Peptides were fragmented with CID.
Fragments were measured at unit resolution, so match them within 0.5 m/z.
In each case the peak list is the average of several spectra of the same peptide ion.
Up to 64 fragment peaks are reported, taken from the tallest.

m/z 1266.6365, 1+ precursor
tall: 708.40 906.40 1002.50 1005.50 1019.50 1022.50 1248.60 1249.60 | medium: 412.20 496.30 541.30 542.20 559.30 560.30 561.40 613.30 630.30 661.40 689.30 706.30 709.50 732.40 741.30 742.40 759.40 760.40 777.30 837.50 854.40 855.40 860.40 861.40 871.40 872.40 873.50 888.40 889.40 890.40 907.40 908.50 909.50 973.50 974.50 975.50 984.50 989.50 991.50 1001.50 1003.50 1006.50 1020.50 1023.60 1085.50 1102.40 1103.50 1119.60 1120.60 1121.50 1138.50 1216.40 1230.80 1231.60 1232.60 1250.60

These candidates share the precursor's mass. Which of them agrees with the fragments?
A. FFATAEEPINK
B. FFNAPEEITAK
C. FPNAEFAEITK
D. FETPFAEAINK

Pick C, FPNAEFAEITK. Count the b and y ions that match: 3 for A, 4 for B, 12 for C and 4 for D.

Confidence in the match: confident
Ions assigned: b5-H2O+ (541.30); b5+ (559.30); b5+ isotope (560.30); y5+ (561.40); b6+ (706.30); y6+ (708.40); y6+ isotope (709.50); b7-H2O+ (759.40); b7-H2O+ isotope (760.40); b7+ (777.30); y7+ (837.50); b8-H2O+ (888.40); b8+ (906.40); b8+ isotope (907.40); y8+ (908.50); y8+ isotope (909.50); a9+ (991.50); b9-H2O+ (1001.50); b9-NH3+ (1002.50); b9-NH3+ isotope (1003.50); y9-NH3+ (1005.50); y9-NH3+ isotope (1006.50); b9+ (1019.50); b9+ isotope (1020.50); y9+ (1022.50); y9+ isotope (1023.60); y10+ (1119.60); b10+ (1120.60); b10+ isotope (1121.50); precursor-H2O+ (1248.60)